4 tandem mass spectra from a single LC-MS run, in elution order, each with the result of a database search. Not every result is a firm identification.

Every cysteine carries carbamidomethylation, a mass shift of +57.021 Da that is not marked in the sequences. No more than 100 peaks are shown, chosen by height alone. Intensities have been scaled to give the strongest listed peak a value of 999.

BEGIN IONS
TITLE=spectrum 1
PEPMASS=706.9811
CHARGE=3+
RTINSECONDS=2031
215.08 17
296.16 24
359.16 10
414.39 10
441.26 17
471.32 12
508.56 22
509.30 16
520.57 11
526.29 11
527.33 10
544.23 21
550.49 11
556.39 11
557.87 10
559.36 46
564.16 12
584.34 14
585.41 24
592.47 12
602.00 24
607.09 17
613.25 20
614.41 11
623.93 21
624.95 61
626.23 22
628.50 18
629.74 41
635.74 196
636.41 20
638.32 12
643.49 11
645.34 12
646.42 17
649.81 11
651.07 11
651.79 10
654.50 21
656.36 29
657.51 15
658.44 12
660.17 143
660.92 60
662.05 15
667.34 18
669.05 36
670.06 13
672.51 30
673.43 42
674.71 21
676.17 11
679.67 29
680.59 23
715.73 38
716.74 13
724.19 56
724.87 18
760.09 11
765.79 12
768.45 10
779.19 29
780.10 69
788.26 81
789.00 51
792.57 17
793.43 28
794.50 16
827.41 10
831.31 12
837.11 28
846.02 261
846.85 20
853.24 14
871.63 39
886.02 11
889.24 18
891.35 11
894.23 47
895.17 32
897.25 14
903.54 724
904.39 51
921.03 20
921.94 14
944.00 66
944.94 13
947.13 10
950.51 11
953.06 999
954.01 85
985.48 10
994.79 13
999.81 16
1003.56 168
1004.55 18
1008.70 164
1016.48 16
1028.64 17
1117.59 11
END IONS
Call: LTVDDQQAMTGQM[+15.9949]AGDHT[+27.9949]R (confidence 85%); else none of these (confidence 15%)
Calculated monoisotopic mass: 2117.9106 Da
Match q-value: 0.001
Order not fixed by the main ion series: T10-A14, G15-R19
Assignments: 296.16 b3-H2O; 544.23 b5; 559.36 y10^2+; 613.25 y5; 614.41 y5 M+1; 624.95 y11^2+; 635.74 y17^3+ or b12-H2O^2+; 660.17 y12^2+; 672.51 b6; 788.26 y14^2+; 846.02 y15^2+; 903.54 y16^2+; 953.06 y17^2+; 1003.56 y18^2+

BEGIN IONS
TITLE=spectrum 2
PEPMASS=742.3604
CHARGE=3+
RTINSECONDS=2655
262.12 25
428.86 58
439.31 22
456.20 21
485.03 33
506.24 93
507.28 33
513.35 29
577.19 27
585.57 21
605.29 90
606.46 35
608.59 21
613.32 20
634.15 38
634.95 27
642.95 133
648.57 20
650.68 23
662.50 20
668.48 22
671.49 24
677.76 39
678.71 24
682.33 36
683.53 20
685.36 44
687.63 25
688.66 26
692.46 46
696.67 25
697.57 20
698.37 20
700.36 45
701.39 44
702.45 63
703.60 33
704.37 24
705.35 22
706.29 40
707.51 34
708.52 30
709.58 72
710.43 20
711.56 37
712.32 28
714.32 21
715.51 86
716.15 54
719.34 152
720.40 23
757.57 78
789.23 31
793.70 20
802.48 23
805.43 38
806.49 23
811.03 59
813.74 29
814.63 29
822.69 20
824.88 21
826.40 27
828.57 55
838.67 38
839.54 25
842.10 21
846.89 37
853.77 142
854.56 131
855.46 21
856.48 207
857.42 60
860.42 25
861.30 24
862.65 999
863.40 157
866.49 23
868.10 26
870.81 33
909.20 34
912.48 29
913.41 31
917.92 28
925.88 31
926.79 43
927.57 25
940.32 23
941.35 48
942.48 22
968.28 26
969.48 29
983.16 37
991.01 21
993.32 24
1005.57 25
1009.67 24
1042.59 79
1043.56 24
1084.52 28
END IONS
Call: GSS[+27.9949]NKPLNDNQWHNVMISR (confidence 35%); else GS[+27.9949]SNKPLNDNQWHNVMISR (confidence 30%); else [+27.9949]-GSSNKPLNDNQWHNVMISR (confidence 20%); else none of these (confidence 15%)
The site of the modification is ambiguous.
Assignments, taking the likeliest candidate: 262.12 y2; 506.24 y4; 507.28 y4 M+1; 605.29 y5; 606.46 y5 M+1; 642.95 y10^2+; 719.34 y6; 720.40 y6 M+1; 826.40 b8; 853.77 y14-H2O^2+ or y14-NH3^2+; 856.48 y7; 857.42 y7 M+1; 862.65 y14^2+; 941.35 b9; 942.48 b9 M+1

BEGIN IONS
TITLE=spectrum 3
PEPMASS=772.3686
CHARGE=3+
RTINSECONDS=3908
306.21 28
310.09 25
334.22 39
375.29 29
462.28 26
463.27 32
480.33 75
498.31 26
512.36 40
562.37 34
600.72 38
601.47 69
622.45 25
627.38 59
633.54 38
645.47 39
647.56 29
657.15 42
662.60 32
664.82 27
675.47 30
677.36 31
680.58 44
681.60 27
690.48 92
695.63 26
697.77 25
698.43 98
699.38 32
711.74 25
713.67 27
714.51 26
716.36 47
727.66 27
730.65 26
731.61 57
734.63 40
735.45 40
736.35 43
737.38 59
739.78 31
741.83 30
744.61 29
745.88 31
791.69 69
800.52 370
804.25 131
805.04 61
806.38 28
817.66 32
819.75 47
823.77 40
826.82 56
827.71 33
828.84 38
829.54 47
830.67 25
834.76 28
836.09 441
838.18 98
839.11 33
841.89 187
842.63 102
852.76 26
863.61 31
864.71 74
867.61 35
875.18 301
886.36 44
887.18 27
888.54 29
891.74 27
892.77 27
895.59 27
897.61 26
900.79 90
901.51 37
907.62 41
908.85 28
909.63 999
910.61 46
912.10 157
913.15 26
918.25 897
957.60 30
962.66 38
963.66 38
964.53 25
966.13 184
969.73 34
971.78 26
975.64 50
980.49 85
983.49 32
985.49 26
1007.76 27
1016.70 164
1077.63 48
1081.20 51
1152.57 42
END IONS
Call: GPETLFAGYNLNDNE[-18.0106]WHTVR (confidence 45%); else GPETLFAGYNLND[-18.0106]NEWHTVR (confidence 30%); else GPETLFAGYNLNDNEWHT[-18.0106]VR (confidence 5%); else none of these (confidence 20%)
The site of the modification is ambiguous.
Assignments, taking the likeliest candidate: 375.29 y3; 498.31 b5; 512.36 y4; 645.47 b6; 690.48 y11^2+; 698.43 y5; 699.38 y5 M+1; 716.36 b7; 800.52 y13^2+; 836.09 y14^2+; 900.79 y15-H2O^2+ or y15-NH3^2+; 909.63 y15^2+; 966.13 y16^2+; 1016.70 y17^2+; 1152.57 y9

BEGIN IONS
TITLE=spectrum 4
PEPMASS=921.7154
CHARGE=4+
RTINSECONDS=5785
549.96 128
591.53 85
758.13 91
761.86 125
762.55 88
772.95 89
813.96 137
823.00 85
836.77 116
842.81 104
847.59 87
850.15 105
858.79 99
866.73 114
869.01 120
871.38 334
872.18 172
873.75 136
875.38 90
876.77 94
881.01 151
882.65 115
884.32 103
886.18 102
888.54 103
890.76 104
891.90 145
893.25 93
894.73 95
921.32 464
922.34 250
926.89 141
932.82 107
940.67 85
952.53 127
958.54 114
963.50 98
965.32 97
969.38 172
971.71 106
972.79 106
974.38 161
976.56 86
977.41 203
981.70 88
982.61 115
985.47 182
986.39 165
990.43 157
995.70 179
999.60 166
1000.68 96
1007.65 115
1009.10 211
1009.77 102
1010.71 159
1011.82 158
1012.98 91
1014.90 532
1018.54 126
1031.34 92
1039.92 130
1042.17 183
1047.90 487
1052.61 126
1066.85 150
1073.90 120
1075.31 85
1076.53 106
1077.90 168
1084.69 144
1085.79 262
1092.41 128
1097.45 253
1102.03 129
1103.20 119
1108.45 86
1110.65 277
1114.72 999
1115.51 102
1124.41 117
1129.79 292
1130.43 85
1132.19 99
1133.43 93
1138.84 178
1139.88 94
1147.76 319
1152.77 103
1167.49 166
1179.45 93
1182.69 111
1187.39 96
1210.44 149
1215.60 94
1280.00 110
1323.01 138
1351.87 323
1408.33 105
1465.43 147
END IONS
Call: DGAVSLVINLGSGAFEAIVEPVN[+0.9840]GKFNDNAWHDVK (confidence 75%); else DGAVSLVINLGSGAFEAIVEPVNGKFN[+0.9840]DNAWHDVK (confidence 15%); else DGAVSLVINLGSGAFEAIVEPVNGKFNDN[+0.9840]AWHDVK (confidence 5%)
The site of the modification is ambiguous.
Assignments, taking the likeliest candidate: 871.38 y15^2+; 982.61 b10; 985.47 y17^2+; 1014.90 y28^3+; 1047.90 y29^3+; 1114.72 y31^3+; 1147.76 y32^3+; 1215.60 y21^2+; 1351.87 y25^2+; 1408.33 y26^2+ or b28^2+; 1465.43 y27^2+ or b29^2+

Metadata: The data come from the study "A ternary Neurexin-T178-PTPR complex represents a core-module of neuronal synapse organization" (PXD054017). Species in the dataset: Mus musculus and Rattus norvegicus. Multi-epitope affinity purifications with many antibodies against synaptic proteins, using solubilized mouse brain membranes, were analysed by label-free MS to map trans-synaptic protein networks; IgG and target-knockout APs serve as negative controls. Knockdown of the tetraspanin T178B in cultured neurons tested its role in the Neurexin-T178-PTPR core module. Conditions of this sample: material: brain membrane fraction; treatment: affinity purification with anti-NRX1-3; method: Orbitrap Elite, CID top10. Protein cleavage by trypsin. Precursor fragmentation: CID. Fragment masses are of low resolution, good to about 0.5 m/z.